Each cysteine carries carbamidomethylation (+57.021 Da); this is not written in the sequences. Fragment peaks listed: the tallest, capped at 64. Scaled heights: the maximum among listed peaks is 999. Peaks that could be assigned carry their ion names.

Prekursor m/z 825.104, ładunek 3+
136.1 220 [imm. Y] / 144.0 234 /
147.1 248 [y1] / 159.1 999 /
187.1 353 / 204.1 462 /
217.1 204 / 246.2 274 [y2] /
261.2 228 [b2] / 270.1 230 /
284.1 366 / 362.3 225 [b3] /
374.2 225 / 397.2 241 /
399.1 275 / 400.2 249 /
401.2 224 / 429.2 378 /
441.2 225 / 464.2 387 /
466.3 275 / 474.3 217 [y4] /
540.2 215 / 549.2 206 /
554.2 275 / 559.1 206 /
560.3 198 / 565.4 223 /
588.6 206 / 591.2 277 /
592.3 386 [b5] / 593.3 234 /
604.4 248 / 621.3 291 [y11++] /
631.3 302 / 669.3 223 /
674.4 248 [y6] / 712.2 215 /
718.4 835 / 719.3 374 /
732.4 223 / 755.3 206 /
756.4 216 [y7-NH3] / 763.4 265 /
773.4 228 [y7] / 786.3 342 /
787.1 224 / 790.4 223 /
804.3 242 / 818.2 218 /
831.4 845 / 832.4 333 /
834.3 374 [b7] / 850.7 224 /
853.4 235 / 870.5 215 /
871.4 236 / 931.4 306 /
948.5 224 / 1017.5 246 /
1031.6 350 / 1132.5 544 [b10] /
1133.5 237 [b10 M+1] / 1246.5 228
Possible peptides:
1. YPTMVLELGQTPNQQVTVIDVK | almost certain, 99%
Mods: none | Molecular formula: C110H181N27O35S | Theoretical neutral mass: 2472.2934 Da | Explained intensity: 21% | Bond coverage: 11 of 21 | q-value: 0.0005 | Source protein: Uncharacterized protein (Tery_1090, Q116W8) | Residues: 149-170 | Protein's organism: Trichodesmium erythraeum | Residues the ladder does not order: Y1-P2, M4-V5, L6-E7, L8-Q10, P12-Q15, T17-V18, I19-D20

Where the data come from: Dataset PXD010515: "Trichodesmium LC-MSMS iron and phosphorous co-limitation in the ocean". The analysed material came from Trichodesmium erythraeum IMS101. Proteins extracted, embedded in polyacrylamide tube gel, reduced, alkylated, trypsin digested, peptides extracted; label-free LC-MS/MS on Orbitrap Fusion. Sample conditions: strain: IMS101. Enzyme used for proteolysis: trypsin. MS used: Orbitrap Fusion. Fragment m/z values are accurate only to about 0.5.